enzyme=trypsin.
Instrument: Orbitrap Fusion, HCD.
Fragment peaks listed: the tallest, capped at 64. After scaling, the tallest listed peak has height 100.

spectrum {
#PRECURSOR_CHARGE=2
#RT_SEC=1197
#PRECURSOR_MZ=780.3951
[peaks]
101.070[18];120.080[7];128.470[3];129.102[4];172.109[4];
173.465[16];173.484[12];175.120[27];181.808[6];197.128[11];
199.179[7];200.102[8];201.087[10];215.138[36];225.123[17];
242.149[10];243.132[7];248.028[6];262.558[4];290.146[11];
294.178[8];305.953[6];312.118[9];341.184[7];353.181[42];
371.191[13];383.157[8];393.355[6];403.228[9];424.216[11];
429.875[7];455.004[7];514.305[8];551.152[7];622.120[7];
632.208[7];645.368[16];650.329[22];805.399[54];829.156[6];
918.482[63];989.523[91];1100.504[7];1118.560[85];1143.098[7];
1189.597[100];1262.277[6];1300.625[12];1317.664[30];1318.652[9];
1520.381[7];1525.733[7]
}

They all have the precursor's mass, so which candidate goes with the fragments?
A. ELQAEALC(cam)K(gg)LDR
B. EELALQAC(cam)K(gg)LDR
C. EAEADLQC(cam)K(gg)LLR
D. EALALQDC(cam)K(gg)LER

ELQAEALC(cam)K(gg)LDR (A). Totals of matched b and y ions: 12 for A, 5 for B, 2 for C and 2 for D.

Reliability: 0.99
Peak identities: 101.070: imm(Q), 172.109: internal QA-CO, 175.120: y1, 200.102: internal QA, 201.087: internal AE, 215.138: a2, 225.123: b2-H2O, 242.149: internal LQ, 243.132: b2, 290.146: y2, 353.181: b3-H2O, 371.191: b3, 403.228: y3, 424.216: b4-H2O, 645.368: y4, 650.329: y10-H2O^2+, 805.399: y5, 918.482: y6, 989.523: y7, 1118.560: y8, 1189.597: y9, 1300.625: y10-NH3, 1317.664: y10